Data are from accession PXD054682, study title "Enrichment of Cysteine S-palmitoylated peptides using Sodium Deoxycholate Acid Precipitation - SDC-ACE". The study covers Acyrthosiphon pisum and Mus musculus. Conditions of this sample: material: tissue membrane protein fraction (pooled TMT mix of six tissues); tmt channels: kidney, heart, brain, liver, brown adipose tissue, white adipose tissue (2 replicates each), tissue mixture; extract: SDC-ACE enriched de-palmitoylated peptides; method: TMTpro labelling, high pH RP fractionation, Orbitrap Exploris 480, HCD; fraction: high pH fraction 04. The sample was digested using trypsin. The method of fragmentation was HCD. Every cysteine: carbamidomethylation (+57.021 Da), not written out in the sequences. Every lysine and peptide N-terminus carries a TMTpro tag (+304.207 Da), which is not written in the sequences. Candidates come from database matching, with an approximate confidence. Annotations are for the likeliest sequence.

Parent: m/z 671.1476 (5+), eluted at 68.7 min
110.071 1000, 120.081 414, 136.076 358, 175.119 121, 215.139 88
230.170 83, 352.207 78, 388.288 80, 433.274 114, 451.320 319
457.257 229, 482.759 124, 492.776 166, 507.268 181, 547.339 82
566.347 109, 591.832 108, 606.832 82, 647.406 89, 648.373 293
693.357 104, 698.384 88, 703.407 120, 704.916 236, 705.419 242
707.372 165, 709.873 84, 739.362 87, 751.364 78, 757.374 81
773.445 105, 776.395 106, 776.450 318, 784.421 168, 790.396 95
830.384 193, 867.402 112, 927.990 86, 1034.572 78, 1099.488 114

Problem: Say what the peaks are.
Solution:
y1 +R	175.119
y4 +GQF	507.268
y7++ +KQD	591.832
y8++ +L	648.373
y9++ +I	704.916
y10++ +H	773.445
b1 +Q	433.274
b3 +LT	647.406
b4 +E	776.450
b5++ +H	457.257
b6++ +A	492.776
b8++ +VE	606.832
b12++	830.384
LT internal	215.139
immonium H	110.071
immonium F	120.081
y9++ 13C	705.419

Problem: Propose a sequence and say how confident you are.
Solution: QLTEHAVEGDCDFHILKQDGQFR
Reliability: 99%

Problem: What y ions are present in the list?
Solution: y1, y4, y7, y8, y9 and y10.

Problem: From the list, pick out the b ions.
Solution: b1, b3, b4, b5, b6, b8 and b12.

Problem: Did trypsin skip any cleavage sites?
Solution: 1 missed, following K17.

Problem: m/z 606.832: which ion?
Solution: m/z 606.832, ion b8++, the first 8 residues (QLTEHAVE), charge 2+.